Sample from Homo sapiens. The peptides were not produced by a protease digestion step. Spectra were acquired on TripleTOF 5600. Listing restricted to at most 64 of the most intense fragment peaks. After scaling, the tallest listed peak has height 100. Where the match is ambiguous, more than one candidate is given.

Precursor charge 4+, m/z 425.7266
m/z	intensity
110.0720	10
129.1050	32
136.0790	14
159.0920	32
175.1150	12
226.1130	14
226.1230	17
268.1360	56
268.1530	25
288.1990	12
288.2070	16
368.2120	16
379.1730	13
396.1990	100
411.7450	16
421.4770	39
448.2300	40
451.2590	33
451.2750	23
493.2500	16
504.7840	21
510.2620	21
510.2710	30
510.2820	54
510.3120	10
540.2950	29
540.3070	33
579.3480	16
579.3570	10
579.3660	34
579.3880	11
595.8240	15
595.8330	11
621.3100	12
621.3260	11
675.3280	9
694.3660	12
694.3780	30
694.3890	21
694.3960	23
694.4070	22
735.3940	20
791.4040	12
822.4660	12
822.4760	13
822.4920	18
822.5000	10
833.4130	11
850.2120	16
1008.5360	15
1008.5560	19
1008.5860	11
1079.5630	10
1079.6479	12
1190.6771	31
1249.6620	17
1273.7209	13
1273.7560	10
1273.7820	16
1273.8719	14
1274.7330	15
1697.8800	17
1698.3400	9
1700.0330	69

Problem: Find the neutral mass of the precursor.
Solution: (m/z − 1.00728) × 4 = 1698.877 Da.

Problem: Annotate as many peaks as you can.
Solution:
* 175.1150 = y1+
* 288.2070 = y2+
* 451.2590 = y3+
* 579.3570 = y4+
* 694.3890 = y5+
* 822.4760 = y6+
* 411.7450 = y6++
* 1008.5560 = y7+
* 504.7840 = y7++
* 1079.5630 = y8+
* 540.3070 = y8++
* 268.1360 = b2+
* 396.1990 = b3+
* 493.2500 = b4+
* 621.3100 = b5+
* 1249.6620 = b10+
* 595.8240 = y9-NH3++
* 379.1730 = b3-NH3+
* 675.3280 = b6-NH3+
* 368.2120 = a3+
* 421.4770 = precursor-NH3++++
* 510.2820 = internal-RQPQ
* 159.0920 = imm W

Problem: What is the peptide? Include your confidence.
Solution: [Gln->pyro-Glu]-QRQPQAWKDKYIR
Estimated confidence: almost certain
Competing matches: none in contention

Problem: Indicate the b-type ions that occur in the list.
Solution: b2, b3, b4, b5 and b10.

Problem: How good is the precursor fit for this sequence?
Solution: The calculated m/z comes out at 425.7311, for an error of -10.6 ppm.